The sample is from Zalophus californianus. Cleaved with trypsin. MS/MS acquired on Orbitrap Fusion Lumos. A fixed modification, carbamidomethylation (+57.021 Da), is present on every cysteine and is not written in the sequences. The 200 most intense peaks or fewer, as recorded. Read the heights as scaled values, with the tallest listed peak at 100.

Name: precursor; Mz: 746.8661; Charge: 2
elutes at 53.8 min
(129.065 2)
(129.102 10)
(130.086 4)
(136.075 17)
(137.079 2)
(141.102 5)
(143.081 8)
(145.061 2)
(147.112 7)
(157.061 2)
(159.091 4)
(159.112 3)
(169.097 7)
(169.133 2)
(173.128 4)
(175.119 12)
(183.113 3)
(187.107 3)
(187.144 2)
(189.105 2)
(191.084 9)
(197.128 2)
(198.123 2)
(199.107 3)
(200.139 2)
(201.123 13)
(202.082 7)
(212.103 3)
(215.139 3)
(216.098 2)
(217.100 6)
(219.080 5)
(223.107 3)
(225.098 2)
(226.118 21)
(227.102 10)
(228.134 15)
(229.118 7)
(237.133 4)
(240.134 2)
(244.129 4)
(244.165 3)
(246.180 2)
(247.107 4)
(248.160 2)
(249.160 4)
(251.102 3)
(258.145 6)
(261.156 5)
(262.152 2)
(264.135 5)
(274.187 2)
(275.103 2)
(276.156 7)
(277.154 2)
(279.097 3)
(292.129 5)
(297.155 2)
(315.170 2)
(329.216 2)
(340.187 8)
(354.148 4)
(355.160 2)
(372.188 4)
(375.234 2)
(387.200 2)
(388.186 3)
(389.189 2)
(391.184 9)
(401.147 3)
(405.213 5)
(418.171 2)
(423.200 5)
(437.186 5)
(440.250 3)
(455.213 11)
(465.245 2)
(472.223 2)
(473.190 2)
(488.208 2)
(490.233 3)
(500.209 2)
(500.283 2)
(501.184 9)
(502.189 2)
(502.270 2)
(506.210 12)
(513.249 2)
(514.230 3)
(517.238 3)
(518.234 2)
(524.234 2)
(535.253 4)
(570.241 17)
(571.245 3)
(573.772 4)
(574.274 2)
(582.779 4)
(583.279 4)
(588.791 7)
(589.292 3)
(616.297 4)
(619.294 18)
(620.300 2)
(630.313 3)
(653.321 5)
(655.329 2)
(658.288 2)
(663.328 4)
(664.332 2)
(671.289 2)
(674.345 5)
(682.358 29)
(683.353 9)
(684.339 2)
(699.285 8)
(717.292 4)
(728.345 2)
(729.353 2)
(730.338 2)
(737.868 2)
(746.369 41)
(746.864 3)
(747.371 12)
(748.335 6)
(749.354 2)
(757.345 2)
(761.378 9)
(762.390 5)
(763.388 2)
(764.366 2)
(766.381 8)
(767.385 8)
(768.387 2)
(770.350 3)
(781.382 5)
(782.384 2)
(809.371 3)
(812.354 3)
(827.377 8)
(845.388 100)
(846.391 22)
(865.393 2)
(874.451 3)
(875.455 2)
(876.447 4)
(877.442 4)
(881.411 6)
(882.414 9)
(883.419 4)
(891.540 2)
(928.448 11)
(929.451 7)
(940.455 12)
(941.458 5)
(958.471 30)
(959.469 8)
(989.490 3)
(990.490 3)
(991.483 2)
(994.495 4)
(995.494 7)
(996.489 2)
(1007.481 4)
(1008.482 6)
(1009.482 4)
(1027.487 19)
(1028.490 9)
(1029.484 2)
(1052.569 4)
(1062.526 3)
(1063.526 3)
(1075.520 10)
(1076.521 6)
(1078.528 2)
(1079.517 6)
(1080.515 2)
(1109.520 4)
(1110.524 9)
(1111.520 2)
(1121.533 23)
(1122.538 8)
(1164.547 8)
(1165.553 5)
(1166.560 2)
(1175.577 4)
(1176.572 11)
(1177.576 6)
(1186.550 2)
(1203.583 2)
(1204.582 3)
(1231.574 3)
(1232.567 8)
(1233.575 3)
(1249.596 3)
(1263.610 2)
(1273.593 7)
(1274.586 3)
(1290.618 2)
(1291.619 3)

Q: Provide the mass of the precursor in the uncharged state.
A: 1491.718 Da. Working: subtract the proton mass 1.00728 from the m/z, then multiply by 2.

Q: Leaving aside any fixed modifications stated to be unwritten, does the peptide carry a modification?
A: Negative.

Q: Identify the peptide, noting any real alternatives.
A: GSVQYLPELDDEK, very high

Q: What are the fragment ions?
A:
129.10: y1-H2O
130.09: y1-NH3
136.08: imm Y
137.08: imm Y M+1
145.06: b2
147.11: y1
226.12: b3-H2O
244.13: b3
258.15: y2-H2O
276.16: y2
340.19: int LPE
355.16: b4-NH3
372.19: b4
391.18: y3
405.21: int QYL
423.20: y7++
455.21: int PELD
473.19: int ELDD
502.27: int QYLP
506.21: y4
517.24: b5-H2O
535.25: b5
570.24: int PELDD
571.25: int PELDD M+1
616.30: y10-H2O++
619.29: y5
620.30: y5 M+1
699.29: int PELDDE
746.86: precursor++
827.38: y7-H2O
845.39: y7
846.39: y7 M+1
940.46: y8-H2O
941.46: y8-H2O M+1
958.47: y8
959.47: y8 M+1
1121.53: y9
1122.54: y9 M+1
1231.57: y10-H2O
1232.57: y10-NH3
1233.58: y10-NH3 M+1
1249.60: y10
Likely interfering peptide: DIVHSGLAYTMER (2+), giving y1 175.12, b2 229.12, b4 465.25, y6 770.35, y9 1027.49, y10 1164.55, y11 1263.61